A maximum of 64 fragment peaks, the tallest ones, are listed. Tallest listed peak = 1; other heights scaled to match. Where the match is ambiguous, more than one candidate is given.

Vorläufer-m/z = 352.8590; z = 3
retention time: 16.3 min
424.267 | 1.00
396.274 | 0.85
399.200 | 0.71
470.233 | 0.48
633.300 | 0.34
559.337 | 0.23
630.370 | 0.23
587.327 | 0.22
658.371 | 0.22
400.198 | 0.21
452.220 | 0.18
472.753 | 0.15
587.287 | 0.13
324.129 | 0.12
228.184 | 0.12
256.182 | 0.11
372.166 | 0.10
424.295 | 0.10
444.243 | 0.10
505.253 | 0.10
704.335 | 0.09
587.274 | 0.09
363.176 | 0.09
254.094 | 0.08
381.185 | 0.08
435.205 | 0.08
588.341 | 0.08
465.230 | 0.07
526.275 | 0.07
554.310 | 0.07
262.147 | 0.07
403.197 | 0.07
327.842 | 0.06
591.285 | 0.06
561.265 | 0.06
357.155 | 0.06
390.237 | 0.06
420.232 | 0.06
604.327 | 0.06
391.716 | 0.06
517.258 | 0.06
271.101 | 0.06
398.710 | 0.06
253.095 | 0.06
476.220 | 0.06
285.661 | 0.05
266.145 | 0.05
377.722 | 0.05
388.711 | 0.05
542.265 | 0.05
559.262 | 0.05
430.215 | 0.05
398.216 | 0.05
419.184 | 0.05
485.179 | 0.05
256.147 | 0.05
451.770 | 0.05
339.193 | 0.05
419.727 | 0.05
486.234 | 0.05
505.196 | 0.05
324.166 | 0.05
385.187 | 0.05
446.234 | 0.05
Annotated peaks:
m/z 399.200: y3+
m/z 470.233: y4+
m/z 633.300: y5+
m/z 704.335: y6+
m/z 256.182: b2+
m/z 424.267: b4+
m/z 587.327: b5+
m/z 658.371: b6+
m/z 398.216: b7++
m/z 381.185: y3-H2O+
m/z 452.220: y4-H2O+
m/z 285.661: b5-NH3++
m/z 228.184: a2+
m/z 396.274: a4+
m/z 559.337: a5+
m/z 630.370: a6+
m/z 253.095: HD internal
m/z 324.129: AHD internal
m/z 372.166: YAH internal
m/z 403.197: PAYA internal
Best hit: RVPAYAHDK
Confidence: almost certain, 99%
Runners-up: none close
Modified residues: none
Molecular formula: C47H73N15O13
Calculated mass: 1055.5512 Da
Error: +3.7 ppm
Matched intensity: 63%
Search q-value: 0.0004
Neutral mass: 1055.555 Da
Order not shown by the fragments: R1-V2, D8-K9

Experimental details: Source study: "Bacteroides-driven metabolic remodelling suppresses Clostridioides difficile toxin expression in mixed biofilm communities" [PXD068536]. Species of origin: Phocaeicola dorei CL02T00C15. Conditions of this sample: strain: CL02T00C15; medium: SAB+ broth. Enzyme used for proteolysis: trypsin. Instrument used: timsTOF Pro.